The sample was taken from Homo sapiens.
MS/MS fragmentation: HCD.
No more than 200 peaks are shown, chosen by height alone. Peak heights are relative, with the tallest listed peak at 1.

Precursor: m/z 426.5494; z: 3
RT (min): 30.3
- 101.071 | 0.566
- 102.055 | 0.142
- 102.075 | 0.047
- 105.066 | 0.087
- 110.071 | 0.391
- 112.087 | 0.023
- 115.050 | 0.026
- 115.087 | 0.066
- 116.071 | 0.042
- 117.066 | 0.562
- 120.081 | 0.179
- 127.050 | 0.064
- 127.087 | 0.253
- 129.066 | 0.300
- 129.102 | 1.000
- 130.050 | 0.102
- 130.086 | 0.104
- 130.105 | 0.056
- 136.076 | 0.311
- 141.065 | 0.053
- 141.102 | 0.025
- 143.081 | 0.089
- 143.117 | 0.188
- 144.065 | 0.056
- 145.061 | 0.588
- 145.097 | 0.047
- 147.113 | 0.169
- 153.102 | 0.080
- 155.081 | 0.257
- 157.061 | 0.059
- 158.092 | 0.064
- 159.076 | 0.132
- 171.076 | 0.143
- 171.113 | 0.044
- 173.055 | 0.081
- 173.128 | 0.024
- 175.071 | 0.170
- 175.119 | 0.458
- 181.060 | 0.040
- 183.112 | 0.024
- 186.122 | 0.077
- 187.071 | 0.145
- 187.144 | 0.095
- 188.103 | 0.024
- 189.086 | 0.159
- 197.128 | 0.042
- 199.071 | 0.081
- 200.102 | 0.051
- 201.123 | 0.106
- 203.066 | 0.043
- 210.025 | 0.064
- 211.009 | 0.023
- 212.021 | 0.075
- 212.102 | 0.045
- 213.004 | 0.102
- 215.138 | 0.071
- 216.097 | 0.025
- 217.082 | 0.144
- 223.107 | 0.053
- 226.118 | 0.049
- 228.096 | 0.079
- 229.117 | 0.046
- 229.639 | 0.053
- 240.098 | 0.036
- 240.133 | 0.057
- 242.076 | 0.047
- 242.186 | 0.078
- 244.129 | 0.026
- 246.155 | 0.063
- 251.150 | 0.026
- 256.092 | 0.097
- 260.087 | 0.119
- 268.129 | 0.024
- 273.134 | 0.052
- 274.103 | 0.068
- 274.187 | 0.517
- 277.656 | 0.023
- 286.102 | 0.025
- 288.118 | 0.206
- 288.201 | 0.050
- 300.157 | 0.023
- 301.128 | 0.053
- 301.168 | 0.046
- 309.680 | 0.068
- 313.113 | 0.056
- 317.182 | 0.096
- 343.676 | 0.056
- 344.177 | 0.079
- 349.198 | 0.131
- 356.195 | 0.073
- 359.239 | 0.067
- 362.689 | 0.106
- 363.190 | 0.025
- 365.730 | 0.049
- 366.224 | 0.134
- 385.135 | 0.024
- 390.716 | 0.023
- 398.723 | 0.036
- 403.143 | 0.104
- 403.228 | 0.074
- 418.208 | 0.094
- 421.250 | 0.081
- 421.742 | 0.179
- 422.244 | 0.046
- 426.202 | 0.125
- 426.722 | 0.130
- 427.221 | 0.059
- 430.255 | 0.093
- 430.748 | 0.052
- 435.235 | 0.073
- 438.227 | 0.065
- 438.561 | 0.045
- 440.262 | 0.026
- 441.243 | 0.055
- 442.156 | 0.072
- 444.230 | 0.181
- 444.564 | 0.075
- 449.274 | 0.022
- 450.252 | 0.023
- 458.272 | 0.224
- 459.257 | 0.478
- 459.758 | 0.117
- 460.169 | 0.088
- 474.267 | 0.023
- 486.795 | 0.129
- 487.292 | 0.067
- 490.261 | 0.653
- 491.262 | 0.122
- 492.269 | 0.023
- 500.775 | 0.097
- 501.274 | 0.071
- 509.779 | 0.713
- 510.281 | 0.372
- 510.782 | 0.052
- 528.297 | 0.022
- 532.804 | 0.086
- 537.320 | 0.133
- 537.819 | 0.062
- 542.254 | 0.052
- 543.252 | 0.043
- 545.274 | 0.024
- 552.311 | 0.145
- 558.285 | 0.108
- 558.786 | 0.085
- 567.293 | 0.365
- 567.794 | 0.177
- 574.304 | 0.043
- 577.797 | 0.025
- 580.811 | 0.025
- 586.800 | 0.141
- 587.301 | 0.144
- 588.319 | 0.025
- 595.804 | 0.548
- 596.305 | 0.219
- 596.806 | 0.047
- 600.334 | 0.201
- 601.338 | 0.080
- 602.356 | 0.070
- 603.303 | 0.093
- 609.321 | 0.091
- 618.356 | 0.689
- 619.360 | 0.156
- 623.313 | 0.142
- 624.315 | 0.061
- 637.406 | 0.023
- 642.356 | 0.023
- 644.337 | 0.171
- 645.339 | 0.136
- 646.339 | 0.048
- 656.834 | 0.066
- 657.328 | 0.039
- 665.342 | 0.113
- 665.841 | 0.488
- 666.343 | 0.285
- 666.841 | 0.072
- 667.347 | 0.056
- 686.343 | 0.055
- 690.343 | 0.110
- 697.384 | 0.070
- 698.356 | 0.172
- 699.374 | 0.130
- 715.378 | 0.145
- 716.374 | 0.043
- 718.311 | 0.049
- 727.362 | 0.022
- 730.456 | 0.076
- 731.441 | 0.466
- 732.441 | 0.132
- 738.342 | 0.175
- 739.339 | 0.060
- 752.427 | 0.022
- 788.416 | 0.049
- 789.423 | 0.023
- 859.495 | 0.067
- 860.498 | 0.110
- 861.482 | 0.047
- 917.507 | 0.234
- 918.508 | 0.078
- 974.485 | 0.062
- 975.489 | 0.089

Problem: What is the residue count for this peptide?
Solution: It has 12 residues.

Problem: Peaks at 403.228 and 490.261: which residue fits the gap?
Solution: The peaks are 87.033 apart, matching serine (S) with residue mass 87.032.

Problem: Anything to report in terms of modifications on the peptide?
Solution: No reportable modification.

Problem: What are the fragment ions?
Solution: y1 = 175.119 | y2 = 274.187 | y3 = 403.228 | y4 = 490.261 | y5 = 618.356 | y5++ = 309.680 | y6 = 731.441 | y6++ = 366.224 | y7++ = 430.748 | y8 = 917.507 | y8++ = 459.257 | y9++ = 509.779 | y10++ = 567.293 | y11++ = 595.804 | b2 = 145.061 | b3 = 260.087 | y1-NH3 = 158.092 | y5-NH3++ = 301.168 | y7-H2O++ = 421.742 | y8-H2O++ = 450.252 | y9-H2O++ = 500.775 | y10-H2O++ = 558.285 | y11-H2O++ = 586.800 | b2-H2O = 127.050 | b3-H2O = 242.076 | a2 = 117.066 | internal TG-H2O = 141.065 | internal TG = 159.076 | internal GD = 173.055 | internal GE = 187.071 | internal DT-CO = 189.086 | internal DT-H2O = 199.071 | internal EV-CO = 201.123 | internal DT = 217.082 | internal EV = 229.117 | internal IK = 242.186 | internal GDT-H2O = 256.092 | internal GDT = 274.103 | internal TGE = 288.118 | internal GEI = 300.157 | internal DTGE = 403.143 | imm. E = 102.055 | imm. R-NH3 = 112.087 | y7-H2O++ 13C = 422.244 | y8++ 13C = 459.758 | y4 13C = 491.262 | y4 13C2 = 492.269 | y9-H2O++ 13C = 501.274 | y9++ 13C = 510.281 | y9++ 13C2 = 510.782 | y10-H2O++ 13C = 558.786 | y10++ 13C = 567.794 | y11-H2O++ 13C = 587.301 | y11++ 13C = 596.305 | y11++ 13C2 = 596.806 | y5 13C = 619.360 | y6 13C = 732.441 | y8 13C = 918.508

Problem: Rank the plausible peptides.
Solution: SGDTGEIKSEVR 99%

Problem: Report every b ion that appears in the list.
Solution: b2 and b3.

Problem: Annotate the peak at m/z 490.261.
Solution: Assignment for m/z 490.261: y4, i.e. the last 4 residues (SEVR), charge 1+.

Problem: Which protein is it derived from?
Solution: RuvB-like 2 (RUVBL2, Q9Y230), residues 262 to 273.